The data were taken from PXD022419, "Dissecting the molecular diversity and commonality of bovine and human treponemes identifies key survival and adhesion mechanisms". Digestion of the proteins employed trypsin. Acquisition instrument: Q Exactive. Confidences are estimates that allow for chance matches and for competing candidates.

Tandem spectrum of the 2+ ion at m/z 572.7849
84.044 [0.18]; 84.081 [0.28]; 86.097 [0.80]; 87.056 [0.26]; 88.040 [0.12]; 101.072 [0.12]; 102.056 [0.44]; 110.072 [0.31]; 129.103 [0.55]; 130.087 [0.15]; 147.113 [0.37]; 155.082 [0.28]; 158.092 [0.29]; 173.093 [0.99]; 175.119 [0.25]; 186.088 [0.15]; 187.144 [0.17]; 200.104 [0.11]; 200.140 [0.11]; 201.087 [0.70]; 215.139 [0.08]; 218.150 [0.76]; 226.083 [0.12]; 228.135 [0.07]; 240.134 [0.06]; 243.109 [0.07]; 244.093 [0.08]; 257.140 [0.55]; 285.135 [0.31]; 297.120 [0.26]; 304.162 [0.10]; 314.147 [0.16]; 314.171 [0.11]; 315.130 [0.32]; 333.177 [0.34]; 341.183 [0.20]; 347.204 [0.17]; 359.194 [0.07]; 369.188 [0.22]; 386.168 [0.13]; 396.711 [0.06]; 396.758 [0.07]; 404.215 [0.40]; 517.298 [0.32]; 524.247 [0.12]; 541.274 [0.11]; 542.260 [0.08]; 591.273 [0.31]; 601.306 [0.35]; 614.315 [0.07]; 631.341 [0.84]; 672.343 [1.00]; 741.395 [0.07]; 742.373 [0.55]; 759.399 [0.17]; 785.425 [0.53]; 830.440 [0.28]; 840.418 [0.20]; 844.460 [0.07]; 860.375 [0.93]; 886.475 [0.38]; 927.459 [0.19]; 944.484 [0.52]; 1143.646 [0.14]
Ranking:
- AENAQNLADAK [0.99]
Molecular formula: C46H77N15O19
Calculated monoisotopic mass: 1143.5520 Da
Precursor error: +2.8 ppm
Bond coverage: 9 of 10
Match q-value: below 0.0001
Source protein: Uncharacterized protein (FUT82_04485, A0A0B7GW31)
Measured neutral mass: 1143.555 Da
Residues whose order the peaks leave open: A1-E2
Peak labels: 84.044 imm(E-H2O), 84.081 imm(K-NH3), 86.097 imm(L/I), 87.056 imm(N), 88.040 imm(D), 101.072 imm(Q), 102.056 imm(E), 129.103 y1-H2O+, 130.087 y1-NH3+, 147.113 y1+, 158.092 internal-NA-CO, 173.093 a2+, 186.088 internal-NA, 200.104 internal-AQ, 200.140 y2-H2O+, 201.087 b2+, 218.150 y2+, 226.083 internal-EN-H2O, 228.135 internal-NL, 243.109 internal-QN, 244.093 internal-EN, 297.120 b3-H2O+, 314.147 internal-NAQ, 315.130 b3+, 333.177 y3+, 386.168 b4+, 404.215 y4+, 517.298 y5+, 614.315 y6-NH3+, 631.341 y6+, 741.395 y7-H2O+, 742.373 y7-NH3+, 759.399 y7+, 830.440 y8+, 927.459 y9-NH3+, 944.484 y9+